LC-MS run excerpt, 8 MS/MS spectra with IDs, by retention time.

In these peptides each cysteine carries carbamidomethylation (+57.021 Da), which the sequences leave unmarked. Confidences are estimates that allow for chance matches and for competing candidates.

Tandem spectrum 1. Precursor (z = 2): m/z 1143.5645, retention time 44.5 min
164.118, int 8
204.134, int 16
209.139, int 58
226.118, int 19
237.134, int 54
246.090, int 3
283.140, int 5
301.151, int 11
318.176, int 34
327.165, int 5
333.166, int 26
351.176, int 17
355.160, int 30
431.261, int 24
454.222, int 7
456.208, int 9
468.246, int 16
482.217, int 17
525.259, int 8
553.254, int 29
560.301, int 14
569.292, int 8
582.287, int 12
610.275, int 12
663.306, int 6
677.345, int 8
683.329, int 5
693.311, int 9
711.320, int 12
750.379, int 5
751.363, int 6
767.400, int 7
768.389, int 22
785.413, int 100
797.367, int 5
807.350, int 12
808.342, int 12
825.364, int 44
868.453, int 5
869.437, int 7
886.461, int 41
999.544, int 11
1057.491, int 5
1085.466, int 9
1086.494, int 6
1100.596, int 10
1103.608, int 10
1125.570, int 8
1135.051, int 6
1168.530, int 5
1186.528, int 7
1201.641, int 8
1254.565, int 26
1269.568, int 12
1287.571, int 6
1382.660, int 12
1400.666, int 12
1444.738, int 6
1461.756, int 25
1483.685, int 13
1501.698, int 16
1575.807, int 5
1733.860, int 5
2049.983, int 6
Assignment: HVNMAGTNPYTTITPQEINGK
Match confidence: 99%
Other contenders: none found
Precursor error: +1.5 ppm
Backbone bonds with an ion: 16 of 20
Organism: Homo sapiens
Order not shown by the fragments: H1-V2, P9-Y10, P15-Q16, G20-K21
Fragment annotation: 204.134 y2, 209.139 a2, 226.118 internal PQ, 237.134 b2, 246.090 internal NM, 301.151 y3-NH3, 318.176 y3, 327.165 internal TPQ, 333.166 b3-H2O, 351.176 b3, 355.160 internal PQE, 431.261 y4, 454.222 a4, 456.208 internal TPQE, 468.246 internal PQEI, 482.217 b4, 525.259 a5, 553.254 b5, 560.301 y5, 582.287 internal PQEIN, 610.275 b6, 677.345 internal PYTTIT, 683.329 a7, 693.311 b7-H2O, 711.320 b7, 751.363 b14++, 767.400 y7-H2O, 768.389 y7-NH3, 785.413 y7, 797.367 a8, 807.350 b8-H2O, 808.342 b8-NH3, 825.364 b8, 868.453 y8-H2O, 869.437 y8-NH3, 886.461 y8, 999.544 y9, 1100.596 y10, 1135.051 prec-NH3++, 1186.528 b11, 1201.641 y11, 1269.568 b12-H2O, 1287.571 b12, 1382.660 b13-H2O, 1400.666 b13, 1444.738 y13-NH3, 1461.756 y13, 1483.685 b14-H2O, 1501.698 b14, 1575.807 y14, 1733.860 y16, 2049.983 y19

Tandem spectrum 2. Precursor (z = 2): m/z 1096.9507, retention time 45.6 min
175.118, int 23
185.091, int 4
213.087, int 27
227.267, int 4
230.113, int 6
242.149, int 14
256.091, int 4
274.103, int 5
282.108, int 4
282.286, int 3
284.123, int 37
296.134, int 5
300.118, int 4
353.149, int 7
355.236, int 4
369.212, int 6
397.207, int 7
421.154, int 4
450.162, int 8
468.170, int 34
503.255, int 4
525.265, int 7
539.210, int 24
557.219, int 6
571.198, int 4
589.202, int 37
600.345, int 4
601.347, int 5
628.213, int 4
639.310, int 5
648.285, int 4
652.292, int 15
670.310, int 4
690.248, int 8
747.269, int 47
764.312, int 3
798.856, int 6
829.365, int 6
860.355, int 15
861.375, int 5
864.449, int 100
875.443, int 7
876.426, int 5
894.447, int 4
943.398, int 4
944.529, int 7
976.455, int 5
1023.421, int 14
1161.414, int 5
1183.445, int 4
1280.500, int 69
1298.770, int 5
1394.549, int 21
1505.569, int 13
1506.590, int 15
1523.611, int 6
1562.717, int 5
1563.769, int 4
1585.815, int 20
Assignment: EGSPDALQNPCYIGTHGCDT selected as M+1
Match confidence: 90%
Other contenders: none found
Backbone bonds with an ion: 11 of 19
Organism: Homo sapiens
Order not shown by the fragments: E1-S3, P4-A6, H16-T20
Fragment annotation: 185.091 internal SP, 213.087 internal PD, 242.149 internal LQ, 256.091 b3-H2O, 274.103 b3, 282.108 internal SPD-H2O, 284.123 internal PDA, 296.134 internal GTH, 300.118 internal SPD, 353.149 b4-H2O, 397.207 internal PDAL, 421.154 internal PCY, 468.170 b5-H2O, 525.265 internal PDALQ, 539.210 b6-H2O, 557.219 b6, 571.198 y5-H2O, 589.202 y5, 639.310 internal PDALQN, 652.292 b7-H2O, 670.310 b7, 690.248 y6, 747.269 y7, 860.355 y8, 1023.421 y9, 1183.445 y10, 1280.500 y11, 1394.549 y12, 1505.569 y13-NH3

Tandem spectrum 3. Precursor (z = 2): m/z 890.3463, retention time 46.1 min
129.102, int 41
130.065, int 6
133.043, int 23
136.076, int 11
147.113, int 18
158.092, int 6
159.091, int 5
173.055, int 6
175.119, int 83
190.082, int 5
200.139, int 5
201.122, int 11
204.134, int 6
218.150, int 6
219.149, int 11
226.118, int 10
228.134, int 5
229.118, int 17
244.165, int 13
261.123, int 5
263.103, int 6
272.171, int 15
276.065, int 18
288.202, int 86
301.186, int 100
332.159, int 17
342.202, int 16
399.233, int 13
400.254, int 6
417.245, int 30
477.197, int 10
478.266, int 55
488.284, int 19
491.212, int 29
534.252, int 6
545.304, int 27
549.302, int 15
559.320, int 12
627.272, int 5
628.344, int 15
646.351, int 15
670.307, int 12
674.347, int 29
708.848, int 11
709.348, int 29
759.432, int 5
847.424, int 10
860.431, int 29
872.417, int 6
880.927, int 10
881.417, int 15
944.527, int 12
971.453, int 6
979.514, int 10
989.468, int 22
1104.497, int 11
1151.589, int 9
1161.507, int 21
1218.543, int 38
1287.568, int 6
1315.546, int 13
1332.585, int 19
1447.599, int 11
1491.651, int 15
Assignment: GDCDNGGDEWEQEIR
Match confidence: 99%
Other contenders: none found
Precursor error: -1.2 ppm
Backbone bonds with an ion: 13 of 14
Organism: Homo sapiens
Order not shown by the fragments: G1-D2
Fragment annotation: 133.043 C(cam) immonium, 158.092 y1-NH3, 159.091 W immonium, 173.055 b2, 175.119 y1, 288.202 y2, 399.233 y3-H2O, 417.245 y3, 545.304 y4, 674.347 y5, 860.431 y6, 971.453 y7-H2O, 989.468 y7, 1104.497 y8, 1161.507 y9, 1218.543 y10, 1315.546 y11-NH3, 1332.585 y11, 1447.599 y12

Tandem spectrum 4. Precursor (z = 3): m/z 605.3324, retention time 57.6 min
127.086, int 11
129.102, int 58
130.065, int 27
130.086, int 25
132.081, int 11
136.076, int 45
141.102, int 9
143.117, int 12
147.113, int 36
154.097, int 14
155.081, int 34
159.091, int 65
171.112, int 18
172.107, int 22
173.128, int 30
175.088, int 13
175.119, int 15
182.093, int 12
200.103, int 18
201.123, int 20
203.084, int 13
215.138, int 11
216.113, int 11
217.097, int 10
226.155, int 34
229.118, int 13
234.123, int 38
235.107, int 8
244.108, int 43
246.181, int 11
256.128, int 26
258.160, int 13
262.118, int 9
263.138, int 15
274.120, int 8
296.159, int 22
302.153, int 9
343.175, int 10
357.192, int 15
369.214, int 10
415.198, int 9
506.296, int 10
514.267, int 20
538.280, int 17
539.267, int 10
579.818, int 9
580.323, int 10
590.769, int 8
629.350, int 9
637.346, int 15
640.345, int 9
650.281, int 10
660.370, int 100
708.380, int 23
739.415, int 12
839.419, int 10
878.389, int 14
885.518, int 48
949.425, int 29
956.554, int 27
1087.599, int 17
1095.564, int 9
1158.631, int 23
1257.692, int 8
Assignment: QALGWVAMAPKPGPYVK selected as M+1
Match confidence: 90%
Other contenders: none found
Backbone bonds with an ion: 10 of 16
Organism: Homo sapiens
Order not shown by the fragments: Q1-A2, L3-W5, P10-K11, P12-G13, P14-Y15
Fragment annotation: 127.086 internal PG-CO, 129.102 y1-H2O, 130.086 y1-NH3, 136.076 Y immonium, 143.117 internal LG-CO, 147.113 y1, 155.081 internal PG, 159.091 W immonium, 171.112 internal LG, 172.107 a2, 175.088 internal AM-CO, 182.093 b2-H2O, 200.103 b2, 203.084 internal AM, 216.113 internal GW-CO, 226.155 internal PK, 244.108 internal GW, 246.181 y2, 263.138 internal YV, 274.120 internal AMA, 296.159 b3-NH3, 302.153 internal VAM, 343.175 internal GWV, 357.192 internal LGW, 415.198 internal PGPY, 506.296 y4, 514.267 internal PGPYV, 538.280 b5-H2O, 579.818 y11++, 580.323 y11++ M+1, 629.350 y12++, 637.346 b6-H2O, 640.345 internal PKPGPY, 660.370 y6, 708.380 b7-H2O, 839.419 b8-H2O, 885.518 y8, 956.554 y9, 1087.599 y10, 1158.631 y11, 1257.692 y12

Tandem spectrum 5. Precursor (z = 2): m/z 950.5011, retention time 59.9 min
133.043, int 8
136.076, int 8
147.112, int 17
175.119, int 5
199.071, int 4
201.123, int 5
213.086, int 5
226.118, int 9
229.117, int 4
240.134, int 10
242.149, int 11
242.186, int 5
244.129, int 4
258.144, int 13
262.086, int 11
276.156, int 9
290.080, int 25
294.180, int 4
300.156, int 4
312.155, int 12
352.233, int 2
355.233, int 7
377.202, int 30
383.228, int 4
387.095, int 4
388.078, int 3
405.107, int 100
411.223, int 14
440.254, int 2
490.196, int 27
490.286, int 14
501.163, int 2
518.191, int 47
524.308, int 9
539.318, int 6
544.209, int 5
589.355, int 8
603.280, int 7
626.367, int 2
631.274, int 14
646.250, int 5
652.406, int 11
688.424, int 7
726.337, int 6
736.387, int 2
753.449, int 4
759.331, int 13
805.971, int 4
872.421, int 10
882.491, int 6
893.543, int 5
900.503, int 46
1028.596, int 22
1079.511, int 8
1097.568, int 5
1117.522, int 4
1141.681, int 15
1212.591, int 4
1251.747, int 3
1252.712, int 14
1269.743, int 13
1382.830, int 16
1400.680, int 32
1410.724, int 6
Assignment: CEDIIQLKPDVVITEK
Match confidence: 90%
Other contenders: none found
Precursor error: -7.7 ppm
Backbone bonds with an ion: 14 of 15
Organism: Homo sapiens
Order not shown by the fragments: C1-E2
Fragment annotation: 133.043 a1, 147.112 y1, 201.123 internal DI-CO, 213.086 internal PD, 229.117 internal DI, 242.149 internal IQ, 242.186 internal LK, 258.144 y2-H2O, 262.086 a2, 276.156 y2, 290.080 b2, 312.155 internal PDV, 355.233 internal IIQ, 377.202 y3, 387.095 b3-H2O, 405.107 b3, 411.223 internal PDVV, 490.196 a4, 490.286 y4, 518.191 b4, 524.308 internal PDVVI, 589.355 y5, 603.280 a5, 626.367 y11-H2O++, 631.274 b5, 688.424 y6, 759.331 b6, 805.971 y14++, 872.421 b7, 882.491 y8-H2O, 900.503 y8, 1028.596 y9, 1097.568 b9, 1141.681 y10, 1212.591 b10, 1252.712 y11-NH3, 1269.743 y11, 1382.830 y12, 1410.724 b12

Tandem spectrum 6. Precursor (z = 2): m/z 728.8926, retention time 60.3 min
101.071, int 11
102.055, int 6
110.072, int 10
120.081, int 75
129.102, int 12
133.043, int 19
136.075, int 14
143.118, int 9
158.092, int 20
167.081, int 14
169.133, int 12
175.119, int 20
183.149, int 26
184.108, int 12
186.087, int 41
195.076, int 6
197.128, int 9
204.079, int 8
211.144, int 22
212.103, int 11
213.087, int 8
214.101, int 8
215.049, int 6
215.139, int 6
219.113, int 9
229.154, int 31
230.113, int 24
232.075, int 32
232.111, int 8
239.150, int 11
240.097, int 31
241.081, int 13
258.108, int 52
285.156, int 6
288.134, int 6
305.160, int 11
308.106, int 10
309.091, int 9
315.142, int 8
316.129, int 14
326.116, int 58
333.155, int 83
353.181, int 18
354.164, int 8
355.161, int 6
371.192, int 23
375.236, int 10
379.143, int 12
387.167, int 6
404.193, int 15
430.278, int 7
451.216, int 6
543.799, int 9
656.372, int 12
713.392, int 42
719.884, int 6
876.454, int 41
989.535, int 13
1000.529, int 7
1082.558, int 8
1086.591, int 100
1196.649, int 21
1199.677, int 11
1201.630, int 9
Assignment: QELPLYGPEAIAR
Match confidence: 99%
Other contenders: none found
Precursor error: -1.1 ppm
Backbone bonds with an ion: 8 of 12
Organism: Homo sapiens
Order not shown by the fragments: Q1-E2, P8-E9, A10-A12
Fragment annotation: 101.071 a1, 102.055 E immonium, 136.075 Y immonium, 158.092 y1-NH3, 175.119 y1, 183.149 internal LP-CO, 211.144 internal LP, 230.113 a2, 240.097 b2-H2O, 241.081 b2-NH3, 258.108 b2, 353.181 b3-H2O, 354.164 b3-NH3, 355.161 internal GPEA, 371.192 b3, 430.278 y4, 451.216 b4-NH3, 543.799 y10++, 656.372 y6, 713.392 y7, 719.884 prec-H2O++, 876.454 y8, 989.535 y9, 1086.591 y10, 1199.677 y11

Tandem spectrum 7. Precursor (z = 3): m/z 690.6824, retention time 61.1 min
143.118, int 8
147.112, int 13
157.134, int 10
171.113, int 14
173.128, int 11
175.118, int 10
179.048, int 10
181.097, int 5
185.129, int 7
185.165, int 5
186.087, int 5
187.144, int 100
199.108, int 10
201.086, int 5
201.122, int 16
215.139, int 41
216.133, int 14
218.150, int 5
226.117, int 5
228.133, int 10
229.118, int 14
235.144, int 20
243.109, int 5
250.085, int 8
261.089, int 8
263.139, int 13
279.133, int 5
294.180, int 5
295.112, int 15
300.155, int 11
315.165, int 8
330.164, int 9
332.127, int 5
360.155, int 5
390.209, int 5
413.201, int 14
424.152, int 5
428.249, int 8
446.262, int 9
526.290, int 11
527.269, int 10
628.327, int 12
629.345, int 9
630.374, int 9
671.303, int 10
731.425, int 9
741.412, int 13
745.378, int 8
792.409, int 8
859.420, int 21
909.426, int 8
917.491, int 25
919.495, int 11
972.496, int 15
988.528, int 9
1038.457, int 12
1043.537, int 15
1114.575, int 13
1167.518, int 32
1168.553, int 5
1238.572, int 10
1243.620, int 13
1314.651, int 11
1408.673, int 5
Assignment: TLLNGEQAEAAINAFHQSR
Match confidence: 99%
Other contenders: none found
Precursor error: -1.8 ppm
Backbone bonds with an ion: 12 of 18
Organism: Homo sapiens
Order not shown by the fragments: T1-L2, L3-E6, A14-F15, Q17-S18
Fragment annotation: 175.118 y1, 187.144 a2, 215.139 b2, 390.209 y3, 527.269 y4, 628.327 b6, 745.378 y6, 859.420 y7, 972.496 y8, 1043.537 y9, 1114.575 y10, 1243.620 y11, 1314.651 y12

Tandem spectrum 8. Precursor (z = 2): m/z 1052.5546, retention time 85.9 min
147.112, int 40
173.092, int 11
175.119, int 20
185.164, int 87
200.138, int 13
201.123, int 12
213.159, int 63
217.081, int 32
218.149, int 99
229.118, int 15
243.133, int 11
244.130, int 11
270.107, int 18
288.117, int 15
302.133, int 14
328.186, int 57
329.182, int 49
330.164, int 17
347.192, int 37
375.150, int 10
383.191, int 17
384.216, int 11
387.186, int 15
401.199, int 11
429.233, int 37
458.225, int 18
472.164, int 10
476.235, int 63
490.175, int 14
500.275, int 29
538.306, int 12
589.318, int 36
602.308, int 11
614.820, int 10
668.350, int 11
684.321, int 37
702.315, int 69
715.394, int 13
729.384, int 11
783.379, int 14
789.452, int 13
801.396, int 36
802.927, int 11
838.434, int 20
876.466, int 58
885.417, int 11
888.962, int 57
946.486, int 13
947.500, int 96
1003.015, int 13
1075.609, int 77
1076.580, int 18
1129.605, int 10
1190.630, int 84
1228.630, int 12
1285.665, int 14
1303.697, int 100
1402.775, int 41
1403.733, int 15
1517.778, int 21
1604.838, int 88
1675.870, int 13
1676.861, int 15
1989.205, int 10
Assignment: VLDTASDVLDKASSLIEEAK
Match confidence: 99%
Other contenders: none found
Precursor error: -0.0 ppm
Backbone bonds with an ion: 17 of 19
Organism: Homo sapiens
Order not shown by the fragments: S13-L15
Fragment annotation: 147.112 y1, 173.092 internal TA, 185.164 a2, 200.138 y2-H2O, 201.123 y2-NH3, 213.159 b2, 217.081 internal DT, 218.149 y2, 229.118 internal LD, 243.133 internal IE, 244.130 internal DK, 270.107 internal DTA-H2O, 288.117 internal DTA, 302.133 internal SDV, 328.186 b3, 329.182 y3-H2O, 330.164 y3-NH3, 347.192 y3, 375.150 internal DTAS, 401.199 internal LDTA, 429.233 b4, 458.225 y4-H2O, 476.235 y4, 500.275 b5, 538.306 y10++, 589.318 y5, 614.820 b12++, 684.321 b7-H2O, 783.379 b8-H2O, 801.396 b8, 802.927 y15++, 838.434 y16++, 876.466 y8, 888.962 y17++, 946.486 y18++, 947.500 y9, 1003.015 y19++, 1075.609 y10, 1190.630 y11, 1228.630 b12, 1303.697 y12, 1402.775 y13, 1517.778 y14, 1604.838 y15, 1675.870 y16, 1676.861 y16 M+1

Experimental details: Material from Homo sapiens was analysed. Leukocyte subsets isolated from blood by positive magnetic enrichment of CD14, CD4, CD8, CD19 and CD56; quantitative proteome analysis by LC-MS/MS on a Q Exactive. The sample: clinical group: rheumatoid arthritis; material: CD14+ monocytes; treatment: tocilizumab; time: 4 months; method: LC-MS/MS Q Exactive. These are HCD spectra.